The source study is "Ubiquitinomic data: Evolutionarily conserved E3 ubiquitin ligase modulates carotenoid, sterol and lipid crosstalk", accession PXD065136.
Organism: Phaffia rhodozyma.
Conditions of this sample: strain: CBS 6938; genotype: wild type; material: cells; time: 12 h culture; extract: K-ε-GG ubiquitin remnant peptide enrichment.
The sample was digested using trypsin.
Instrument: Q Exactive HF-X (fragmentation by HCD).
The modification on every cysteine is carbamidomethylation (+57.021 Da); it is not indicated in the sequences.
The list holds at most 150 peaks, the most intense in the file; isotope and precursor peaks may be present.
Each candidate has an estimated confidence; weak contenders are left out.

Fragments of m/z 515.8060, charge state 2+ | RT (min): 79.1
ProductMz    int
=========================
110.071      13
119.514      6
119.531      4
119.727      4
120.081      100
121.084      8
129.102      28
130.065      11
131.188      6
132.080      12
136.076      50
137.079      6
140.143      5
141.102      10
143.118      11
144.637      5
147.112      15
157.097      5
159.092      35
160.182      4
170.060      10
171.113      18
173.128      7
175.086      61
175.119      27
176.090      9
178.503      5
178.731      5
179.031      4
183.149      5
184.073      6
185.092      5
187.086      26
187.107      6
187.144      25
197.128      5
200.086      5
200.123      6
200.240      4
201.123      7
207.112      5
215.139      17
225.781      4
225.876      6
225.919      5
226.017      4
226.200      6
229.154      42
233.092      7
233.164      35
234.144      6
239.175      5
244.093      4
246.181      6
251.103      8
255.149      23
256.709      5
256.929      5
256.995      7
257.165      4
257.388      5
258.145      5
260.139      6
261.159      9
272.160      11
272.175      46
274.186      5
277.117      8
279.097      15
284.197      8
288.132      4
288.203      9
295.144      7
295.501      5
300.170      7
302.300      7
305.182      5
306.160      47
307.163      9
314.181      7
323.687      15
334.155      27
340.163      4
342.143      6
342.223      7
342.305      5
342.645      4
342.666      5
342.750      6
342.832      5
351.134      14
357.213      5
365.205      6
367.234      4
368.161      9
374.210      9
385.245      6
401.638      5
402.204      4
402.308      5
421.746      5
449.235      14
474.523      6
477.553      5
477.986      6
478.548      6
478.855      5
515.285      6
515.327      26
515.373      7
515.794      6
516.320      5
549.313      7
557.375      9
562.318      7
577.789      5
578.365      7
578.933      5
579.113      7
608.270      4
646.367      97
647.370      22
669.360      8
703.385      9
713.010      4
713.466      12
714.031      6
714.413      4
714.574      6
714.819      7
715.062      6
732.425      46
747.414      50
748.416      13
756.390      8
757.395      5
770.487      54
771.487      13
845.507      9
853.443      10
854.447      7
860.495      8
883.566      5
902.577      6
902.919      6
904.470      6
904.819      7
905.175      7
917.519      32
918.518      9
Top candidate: LGITPNFIR
P(correct): 99%
Mods: none; Error: +0.3 ppm; Backbone bonds with an ion: 7 of 8; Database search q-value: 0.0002; From protein: cystathionine gamma-lyase (A0A0F7SW21); Position in protein: 381-389; Order not shown by the fragments: N6-F7
Labelled peaks:
mz,ion
120.081,imm(F)
121.084,imm(F) 13C
143.118,a2
171.113,b2
175.119,y1
272.160,GIT internal
284.197,b3
288.203,y2
323.687,y5++
365.205,y6-H2O++
367.234,b4-H2O
374.210,y6++
385.245,b4
421.746,y7-H2O++
549.313,y4
646.367,y5
647.370,y5 13C
747.414,y6
748.416,y6 13C
860.495,y7
917.519,y8
918.518,y8 13C
Probably co-isolated: WIGLLGSASK/2 at m/z 516.30, with y1 147.112, y2 234.144, b2 300.170, y3 305.182, y5 449.235, y6 562.318, y8 732.425, y9 845.507